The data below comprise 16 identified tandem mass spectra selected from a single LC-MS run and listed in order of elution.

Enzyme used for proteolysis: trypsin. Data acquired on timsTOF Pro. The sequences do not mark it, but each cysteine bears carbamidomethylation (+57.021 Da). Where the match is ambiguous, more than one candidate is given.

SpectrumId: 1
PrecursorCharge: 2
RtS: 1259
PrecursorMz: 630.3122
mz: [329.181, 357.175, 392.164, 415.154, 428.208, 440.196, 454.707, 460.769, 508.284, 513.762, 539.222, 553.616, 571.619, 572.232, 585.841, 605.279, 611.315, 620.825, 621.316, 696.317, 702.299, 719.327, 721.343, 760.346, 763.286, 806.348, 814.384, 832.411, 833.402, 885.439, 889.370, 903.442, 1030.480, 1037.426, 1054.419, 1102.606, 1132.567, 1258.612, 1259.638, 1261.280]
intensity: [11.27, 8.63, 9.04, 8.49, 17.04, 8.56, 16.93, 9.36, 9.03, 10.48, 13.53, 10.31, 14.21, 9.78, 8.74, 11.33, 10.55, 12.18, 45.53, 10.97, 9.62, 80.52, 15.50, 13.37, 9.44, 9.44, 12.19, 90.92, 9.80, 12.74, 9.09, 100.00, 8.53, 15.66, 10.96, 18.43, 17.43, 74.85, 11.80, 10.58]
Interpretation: AGDLALNETNNK (confidence 0.90)
Fragment annotation: 329.181 a4; 357.175 b4; 428.208 b5; 605.279 y5; 621.316 precursor-H2O²⁺; 702.299 y6-NH3; 719.327 y6; 814.384 y7-H2O; 832.411 y7; 885.439 b9; 903.442 y8

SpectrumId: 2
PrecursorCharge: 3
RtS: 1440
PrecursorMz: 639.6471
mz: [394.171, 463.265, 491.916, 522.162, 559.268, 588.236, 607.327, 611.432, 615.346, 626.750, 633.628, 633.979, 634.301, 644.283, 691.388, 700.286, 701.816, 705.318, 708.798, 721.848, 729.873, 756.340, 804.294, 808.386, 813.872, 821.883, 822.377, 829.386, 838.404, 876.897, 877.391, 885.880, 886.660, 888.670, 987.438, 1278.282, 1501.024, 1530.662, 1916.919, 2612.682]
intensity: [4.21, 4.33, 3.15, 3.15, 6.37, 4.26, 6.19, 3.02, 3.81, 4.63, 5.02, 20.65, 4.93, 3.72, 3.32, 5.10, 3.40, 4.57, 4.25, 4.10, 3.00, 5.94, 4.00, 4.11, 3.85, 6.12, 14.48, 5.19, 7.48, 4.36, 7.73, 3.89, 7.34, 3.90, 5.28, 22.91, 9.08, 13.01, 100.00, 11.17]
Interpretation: EISEDDDRRGQDLIQK (confidence 0.90)
Fragment annotation: 633.979 precursor-NH3³⁺; 700.286 b12-NH3²⁺; 708.798 b12²⁺; 729.873 y12²⁺; 756.340 b13-H2O²⁺; 804.294 b7; 821.883 b14²⁺; 829.386 y14-NH3²⁺; 876.897 b15-H2O²⁺; 877.391 b15-NH3²⁺; 1916.919 precursor

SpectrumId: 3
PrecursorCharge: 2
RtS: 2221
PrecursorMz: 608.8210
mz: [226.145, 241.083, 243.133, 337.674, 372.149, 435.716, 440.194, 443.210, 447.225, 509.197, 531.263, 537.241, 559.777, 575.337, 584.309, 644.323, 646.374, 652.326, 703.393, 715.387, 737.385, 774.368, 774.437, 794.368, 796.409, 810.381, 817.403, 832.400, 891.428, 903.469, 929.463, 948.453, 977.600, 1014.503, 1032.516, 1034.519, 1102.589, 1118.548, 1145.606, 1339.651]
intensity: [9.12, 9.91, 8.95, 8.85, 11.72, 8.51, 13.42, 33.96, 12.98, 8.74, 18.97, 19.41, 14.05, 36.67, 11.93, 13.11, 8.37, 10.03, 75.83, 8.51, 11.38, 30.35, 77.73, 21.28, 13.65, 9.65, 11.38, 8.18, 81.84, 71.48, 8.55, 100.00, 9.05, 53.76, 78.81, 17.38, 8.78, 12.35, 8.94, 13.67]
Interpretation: ALEEAGASVELK (confidence 0.99)
Fragment annotation: 243.133 int LE; 443.210 b4; 575.337 y5; 646.374 y6; 703.393 y7; 774.437 y8; 903.469 y9; 1014.503 y10-H2O; 1032.516 y10; 1145.606 y11

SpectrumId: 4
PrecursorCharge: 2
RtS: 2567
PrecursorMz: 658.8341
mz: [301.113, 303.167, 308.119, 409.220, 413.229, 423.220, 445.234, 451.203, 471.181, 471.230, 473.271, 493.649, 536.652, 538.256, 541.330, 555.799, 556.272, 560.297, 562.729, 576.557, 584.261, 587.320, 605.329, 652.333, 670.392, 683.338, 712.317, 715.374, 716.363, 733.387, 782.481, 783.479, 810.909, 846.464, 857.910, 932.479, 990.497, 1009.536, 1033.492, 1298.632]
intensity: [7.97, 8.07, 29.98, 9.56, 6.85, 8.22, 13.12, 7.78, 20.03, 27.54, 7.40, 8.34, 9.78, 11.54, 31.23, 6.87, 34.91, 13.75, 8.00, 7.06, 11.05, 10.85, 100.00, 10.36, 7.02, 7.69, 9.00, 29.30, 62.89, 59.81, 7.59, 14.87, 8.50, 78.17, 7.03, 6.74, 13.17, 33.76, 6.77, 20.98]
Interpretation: SGYYIQPTLM[+15.9949]K (confidence 0.90)
Fragment annotation: 303.167 y5²⁺; 308.119 b3; 471.181 b4; 541.330 y5-CH4SO; 556.272 a5; 584.261 b5; 587.320 y5-H2O; 605.329 y5; 712.317 b6; 715.374 y6-H2O; 716.363 y6-NH3; 733.387 y6; 846.464 y7; 1009.536 y8

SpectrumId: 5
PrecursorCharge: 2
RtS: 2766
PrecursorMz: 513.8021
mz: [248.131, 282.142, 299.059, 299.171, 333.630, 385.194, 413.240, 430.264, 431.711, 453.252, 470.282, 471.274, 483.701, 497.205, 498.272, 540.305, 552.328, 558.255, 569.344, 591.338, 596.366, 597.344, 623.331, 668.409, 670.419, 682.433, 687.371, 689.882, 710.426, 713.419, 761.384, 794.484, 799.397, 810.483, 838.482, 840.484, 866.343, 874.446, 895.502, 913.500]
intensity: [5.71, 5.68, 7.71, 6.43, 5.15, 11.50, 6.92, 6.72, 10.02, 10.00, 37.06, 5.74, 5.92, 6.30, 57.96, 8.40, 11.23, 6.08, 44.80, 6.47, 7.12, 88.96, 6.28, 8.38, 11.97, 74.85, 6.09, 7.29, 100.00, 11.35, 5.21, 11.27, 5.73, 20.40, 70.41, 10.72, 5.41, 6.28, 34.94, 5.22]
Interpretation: RGGNIVIQGL (confidence 0.99)
Fragment annotation: 299.171 b6²⁺; 385.194 b4; 413.240 y4-NH3; 430.264 y4; 470.282 a5; 498.272 b5; 569.344 a6; 597.344 b6; 682.433 a7; 710.426 b7; 838.482 b8; 895.502 b9

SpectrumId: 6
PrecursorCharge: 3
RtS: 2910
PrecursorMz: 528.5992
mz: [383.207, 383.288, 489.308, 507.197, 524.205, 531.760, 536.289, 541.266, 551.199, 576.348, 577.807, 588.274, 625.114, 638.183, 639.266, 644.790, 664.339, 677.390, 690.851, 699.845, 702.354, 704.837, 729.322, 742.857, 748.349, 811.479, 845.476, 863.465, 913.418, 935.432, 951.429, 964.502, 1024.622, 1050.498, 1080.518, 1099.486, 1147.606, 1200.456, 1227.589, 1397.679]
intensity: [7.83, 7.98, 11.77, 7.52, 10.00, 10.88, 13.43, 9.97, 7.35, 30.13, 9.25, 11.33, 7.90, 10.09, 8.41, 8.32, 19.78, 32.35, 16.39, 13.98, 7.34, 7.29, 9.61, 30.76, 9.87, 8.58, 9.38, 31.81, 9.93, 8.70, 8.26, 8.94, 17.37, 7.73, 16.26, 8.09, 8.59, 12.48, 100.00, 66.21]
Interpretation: VSAVFGCWTSVSRK (confidence 0.99)
Fragment annotation: 489.308 y4; 531.760 y9-H2O²⁺; 551.199 int FGCW; 576.348 y5; 677.390 y6; 690.851 y12-NH3²⁺; 742.857 y13²⁺; 845.476 y7-H2O; 863.465 y7; 1080.518 y9; 1227.589 y10; 1397.679 y12

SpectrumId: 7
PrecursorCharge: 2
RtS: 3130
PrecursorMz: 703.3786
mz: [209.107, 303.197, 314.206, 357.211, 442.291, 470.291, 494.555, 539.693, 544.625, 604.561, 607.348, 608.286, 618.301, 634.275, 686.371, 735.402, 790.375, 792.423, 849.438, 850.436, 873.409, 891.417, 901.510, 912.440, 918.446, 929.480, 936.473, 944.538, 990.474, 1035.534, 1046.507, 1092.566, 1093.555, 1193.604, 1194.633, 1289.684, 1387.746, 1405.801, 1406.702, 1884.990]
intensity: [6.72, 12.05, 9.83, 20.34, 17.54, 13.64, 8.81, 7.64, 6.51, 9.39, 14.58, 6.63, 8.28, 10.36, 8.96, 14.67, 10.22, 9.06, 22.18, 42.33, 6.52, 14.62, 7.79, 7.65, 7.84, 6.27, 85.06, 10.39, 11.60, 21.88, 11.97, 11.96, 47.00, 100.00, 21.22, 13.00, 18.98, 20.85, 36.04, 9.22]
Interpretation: VITGVSGGEFGVVGK (confidence 0.99)
Fragment annotation: 303.197 y3; 314.206 b3; 470.291 b5; 735.402 y7; 792.423 y8; 849.438 y9; 918.446 y10-H2O; 929.480 b10-H2O; 936.473 y10; 1035.534 y11; 1092.566 y12; 1193.604 y13; 1289.684 y14-NH3

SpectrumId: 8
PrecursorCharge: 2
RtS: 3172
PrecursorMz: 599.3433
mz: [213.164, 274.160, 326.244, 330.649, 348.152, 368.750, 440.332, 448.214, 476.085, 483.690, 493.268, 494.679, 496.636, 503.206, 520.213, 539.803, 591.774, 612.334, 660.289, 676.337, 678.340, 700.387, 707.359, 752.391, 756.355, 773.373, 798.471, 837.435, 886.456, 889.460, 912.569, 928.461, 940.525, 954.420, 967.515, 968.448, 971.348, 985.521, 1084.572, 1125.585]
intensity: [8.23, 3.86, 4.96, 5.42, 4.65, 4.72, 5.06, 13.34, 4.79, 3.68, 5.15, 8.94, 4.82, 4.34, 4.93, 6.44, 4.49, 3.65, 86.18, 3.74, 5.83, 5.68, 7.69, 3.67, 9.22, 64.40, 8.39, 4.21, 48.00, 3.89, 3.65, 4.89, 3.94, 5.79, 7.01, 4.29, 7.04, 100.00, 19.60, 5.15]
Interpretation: IVVILPDSGER (confidence 0.99)
Fragment annotation: 326.244 int VIL; 330.649 y6²⁺; 448.214 y4; 493.268 y9²⁺; 660.289 y6; 756.355 y7-NH3; 773.373 y7; 886.456 y8; 967.515 y9-H2O; 985.521 y9

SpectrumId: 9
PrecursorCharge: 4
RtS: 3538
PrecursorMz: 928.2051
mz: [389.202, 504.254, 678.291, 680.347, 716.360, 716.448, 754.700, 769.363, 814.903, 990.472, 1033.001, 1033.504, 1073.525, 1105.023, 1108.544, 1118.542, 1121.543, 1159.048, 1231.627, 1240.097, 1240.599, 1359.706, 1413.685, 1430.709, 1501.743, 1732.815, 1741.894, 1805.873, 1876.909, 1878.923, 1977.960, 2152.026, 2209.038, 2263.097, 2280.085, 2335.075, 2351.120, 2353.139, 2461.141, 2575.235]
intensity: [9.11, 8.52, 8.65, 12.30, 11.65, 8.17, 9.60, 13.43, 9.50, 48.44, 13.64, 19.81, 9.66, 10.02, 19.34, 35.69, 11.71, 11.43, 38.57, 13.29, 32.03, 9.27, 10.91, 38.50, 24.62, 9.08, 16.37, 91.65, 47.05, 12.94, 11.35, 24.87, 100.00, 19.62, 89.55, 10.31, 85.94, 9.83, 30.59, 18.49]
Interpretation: RM[+15.9949]YPNVNVQIQAAGSSTAPPALTEGTSNFGPM[+15.9949]SRK (confidence 0.90)
Fragment annotation: 678.291 b5; 680.347 b11²⁺; 814.903 b15-NH3²⁺; 990.472 b8; 1033.001 y20²⁺; 1033.504 y20²⁺ M+1; 1105.023 y22²⁺; 1118.542 b9; 1231.627 b10; 1240.097 y25²⁺; 1240.599 y25²⁺ M+1; 1413.685 b12-NH3; 1430.709 b12; 1501.743 b13; 1732.815 b16; 1805.873 y17; 1876.909 y18; 1977.960 y19; 2152.026 y21; 2209.038 y22; 2263.097 y23-NH3; 2280.085 y23; 2351.120 y24; 2461.141 y25-H2O; 2575.235 y26-NH3

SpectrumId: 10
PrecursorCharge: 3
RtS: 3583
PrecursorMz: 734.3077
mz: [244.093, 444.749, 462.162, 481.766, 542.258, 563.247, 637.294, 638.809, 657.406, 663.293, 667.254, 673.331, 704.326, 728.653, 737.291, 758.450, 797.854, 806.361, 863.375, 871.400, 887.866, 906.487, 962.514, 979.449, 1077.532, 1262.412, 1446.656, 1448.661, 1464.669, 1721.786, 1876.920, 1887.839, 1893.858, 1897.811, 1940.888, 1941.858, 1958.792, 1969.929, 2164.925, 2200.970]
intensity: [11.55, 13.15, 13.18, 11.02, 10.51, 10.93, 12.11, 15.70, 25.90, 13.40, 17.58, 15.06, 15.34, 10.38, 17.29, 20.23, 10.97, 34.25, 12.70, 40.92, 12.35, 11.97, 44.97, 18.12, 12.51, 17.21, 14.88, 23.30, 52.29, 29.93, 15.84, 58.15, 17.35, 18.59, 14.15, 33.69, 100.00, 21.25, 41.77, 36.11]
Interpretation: DQAM[+15.9949]QFGDNTDGM[+15.9949]TLFHLK (confidence 0.90)
Fragment annotation: 244.093 b2; 462.162 b4; 481.766 y8²⁺; 657.406 y5; 704.326 y12²⁺; 728.653 precursor-NH3³⁺; 737.291 b6; 758.450 y6; 797.854 y14-NH3²⁺; 962.514 y8; 979.449 y17²⁺; 1077.532 y9; 1446.656 y13-H2O; 1464.669 y13; 1721.786 y15-H2O; 1940.888 y17-NH3; 2200.970 precursor

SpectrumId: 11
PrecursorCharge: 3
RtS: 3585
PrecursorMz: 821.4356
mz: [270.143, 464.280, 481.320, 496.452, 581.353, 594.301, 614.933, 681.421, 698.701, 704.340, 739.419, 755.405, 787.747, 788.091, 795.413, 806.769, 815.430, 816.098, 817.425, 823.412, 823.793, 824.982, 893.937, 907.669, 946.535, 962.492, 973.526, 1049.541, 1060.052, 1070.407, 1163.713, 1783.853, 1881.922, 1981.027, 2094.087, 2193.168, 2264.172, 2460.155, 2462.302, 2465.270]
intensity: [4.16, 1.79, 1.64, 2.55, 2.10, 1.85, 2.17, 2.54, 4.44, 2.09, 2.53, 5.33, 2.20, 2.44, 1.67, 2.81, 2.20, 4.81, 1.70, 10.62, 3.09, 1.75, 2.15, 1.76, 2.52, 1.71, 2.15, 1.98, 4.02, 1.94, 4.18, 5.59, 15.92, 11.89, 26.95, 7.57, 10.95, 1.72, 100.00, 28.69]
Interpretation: TPAVLVVHENRGLNPYIEDVAR (confidence 0.90)
Fragment annotation: 270.143 b3; 464.280 b5-H2O; 581.353 b6; 755.405 y20³⁺; 815.430 precursor-H2O³⁺; 823.412 y14²⁺; 946.535 b9; 962.492 y8; 1881.922 y16; 1981.027 y17; 2094.087 y18; 2193.168 y19; 2264.172 y20; 2462.302 precursor

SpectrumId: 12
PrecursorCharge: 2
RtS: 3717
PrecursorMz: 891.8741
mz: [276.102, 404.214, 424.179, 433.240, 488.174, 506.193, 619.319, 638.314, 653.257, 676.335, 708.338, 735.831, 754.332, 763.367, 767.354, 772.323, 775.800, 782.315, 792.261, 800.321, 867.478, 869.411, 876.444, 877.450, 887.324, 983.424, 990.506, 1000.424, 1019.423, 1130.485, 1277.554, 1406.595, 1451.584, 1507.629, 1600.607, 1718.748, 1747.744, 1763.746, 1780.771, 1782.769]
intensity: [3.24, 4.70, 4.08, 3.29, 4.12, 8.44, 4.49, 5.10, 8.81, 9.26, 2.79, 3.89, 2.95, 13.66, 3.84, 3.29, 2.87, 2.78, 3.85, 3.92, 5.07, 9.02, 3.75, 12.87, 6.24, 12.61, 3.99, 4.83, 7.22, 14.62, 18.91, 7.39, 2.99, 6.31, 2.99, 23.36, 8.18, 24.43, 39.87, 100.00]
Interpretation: M[+15.9949]QTEFFDTESFADAK (confidence 0.99)
Fragment annotation: 276.102 b2; 404.214 y4; 488.174 b4-H2O; 506.193 b4; 638.314 y6; 653.257 b5; 754.332 y13²⁺; 767.354 y7; 782.315 b6-H2O; 800.321 b6; 983.424 y9; 1130.485 y10; 1277.554 y11; 1406.595 y12; 1507.629 y13

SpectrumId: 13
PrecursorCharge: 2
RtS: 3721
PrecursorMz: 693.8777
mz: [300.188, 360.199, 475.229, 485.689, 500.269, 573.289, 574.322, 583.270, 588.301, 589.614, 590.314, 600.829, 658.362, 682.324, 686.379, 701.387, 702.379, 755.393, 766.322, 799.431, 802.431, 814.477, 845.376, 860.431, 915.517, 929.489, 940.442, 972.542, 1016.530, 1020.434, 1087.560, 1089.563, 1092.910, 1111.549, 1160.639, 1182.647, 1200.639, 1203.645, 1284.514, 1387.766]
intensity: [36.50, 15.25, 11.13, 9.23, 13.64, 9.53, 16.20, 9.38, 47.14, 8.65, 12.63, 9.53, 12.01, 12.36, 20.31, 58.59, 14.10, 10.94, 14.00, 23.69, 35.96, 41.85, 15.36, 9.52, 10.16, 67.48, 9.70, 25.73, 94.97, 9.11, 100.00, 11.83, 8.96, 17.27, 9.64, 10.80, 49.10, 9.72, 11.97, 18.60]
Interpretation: SVIASDLLIDNAR (confidence 0.99)
Fragment annotation: 300.188 b3; 360.199 y3; 475.229 y4; 573.289 b6; 588.301 y5; 600.829 y11²⁺; 686.379 b7; 701.387 y6; 814.477 y7; 929.489 y8; 1016.530 y9; 1087.560 y10; 1182.647 y11-H2O; 1200.639 y11

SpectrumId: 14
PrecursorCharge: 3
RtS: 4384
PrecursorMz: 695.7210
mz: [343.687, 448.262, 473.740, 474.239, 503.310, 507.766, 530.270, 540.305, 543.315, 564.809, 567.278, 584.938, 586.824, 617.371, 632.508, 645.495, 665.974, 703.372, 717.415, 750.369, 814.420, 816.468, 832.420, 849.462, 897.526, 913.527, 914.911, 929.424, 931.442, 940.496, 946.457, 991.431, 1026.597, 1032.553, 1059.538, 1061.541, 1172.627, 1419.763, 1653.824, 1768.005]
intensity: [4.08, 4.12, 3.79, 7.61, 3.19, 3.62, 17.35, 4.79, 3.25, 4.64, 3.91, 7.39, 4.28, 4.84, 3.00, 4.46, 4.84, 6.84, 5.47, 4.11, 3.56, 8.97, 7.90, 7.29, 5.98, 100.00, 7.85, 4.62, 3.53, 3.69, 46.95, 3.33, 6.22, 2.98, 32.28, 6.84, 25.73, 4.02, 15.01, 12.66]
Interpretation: DNVQTFQLLLPEDRRLK (confidence 0.90)
Fragment annotation: 448.262 y7-H2O²⁺; 816.468 y6; 913.527 y7; 929.424 b8-NH3; 946.457 b8; 1026.597 y8; 1059.538 b9; 1172.627 b10

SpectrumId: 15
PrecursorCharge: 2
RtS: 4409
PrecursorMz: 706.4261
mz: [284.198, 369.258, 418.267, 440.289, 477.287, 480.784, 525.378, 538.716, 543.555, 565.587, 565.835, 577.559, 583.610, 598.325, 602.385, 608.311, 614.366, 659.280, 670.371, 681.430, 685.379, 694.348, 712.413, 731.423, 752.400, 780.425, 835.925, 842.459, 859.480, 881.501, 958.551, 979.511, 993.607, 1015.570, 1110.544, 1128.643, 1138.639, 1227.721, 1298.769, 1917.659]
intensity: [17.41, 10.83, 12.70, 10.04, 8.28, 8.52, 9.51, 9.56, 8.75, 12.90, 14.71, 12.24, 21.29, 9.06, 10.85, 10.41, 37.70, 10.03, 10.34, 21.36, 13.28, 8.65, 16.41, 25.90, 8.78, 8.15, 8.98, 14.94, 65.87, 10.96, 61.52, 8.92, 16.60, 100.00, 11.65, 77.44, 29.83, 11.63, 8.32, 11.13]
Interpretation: IAVLGVQEALLASK (confidence 0.99)
Fragment annotation: 284.198 b3; 418.267 y4; 602.385 y6; 614.366 y12²⁺; 681.430 b7; 731.423 y7; 842.459 y8-NH3; 859.480 y8; 881.501 b9; 958.551 y9; 1015.570 y10; 1128.643 y11; 1227.721 y12; 1298.769 y13

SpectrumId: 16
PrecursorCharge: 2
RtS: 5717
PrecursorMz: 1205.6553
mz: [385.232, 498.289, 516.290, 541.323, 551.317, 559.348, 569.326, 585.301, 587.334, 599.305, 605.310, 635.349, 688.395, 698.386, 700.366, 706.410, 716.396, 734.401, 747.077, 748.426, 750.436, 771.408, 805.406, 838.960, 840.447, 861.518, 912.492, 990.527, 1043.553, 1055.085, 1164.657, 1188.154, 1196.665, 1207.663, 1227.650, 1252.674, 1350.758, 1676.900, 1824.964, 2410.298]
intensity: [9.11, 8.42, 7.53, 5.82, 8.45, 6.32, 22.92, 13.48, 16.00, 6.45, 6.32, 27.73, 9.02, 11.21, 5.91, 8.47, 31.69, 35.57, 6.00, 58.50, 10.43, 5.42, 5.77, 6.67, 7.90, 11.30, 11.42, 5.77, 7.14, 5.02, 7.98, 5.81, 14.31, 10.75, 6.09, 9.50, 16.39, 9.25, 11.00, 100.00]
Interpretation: SLTTIAFPASAVSTTTILPSYIR (confidence 0.90)
Fragment annotation: 498.289 b5-H2O; 516.290 b5; 569.326 b6-H2O; 587.334 b6; 635.349 y5; 706.410 a7; 716.396 b7-H2O; 734.401 b7; 748.426 y6; 838.960 y16²⁺; 861.518 y7; 912.492 y17²⁺; 1055.085 y20²⁺; 1164.657 y10; 1196.665 precursor-H2O²⁺; 1350.758 y12; 1676.900 y16; 2410.298 precursor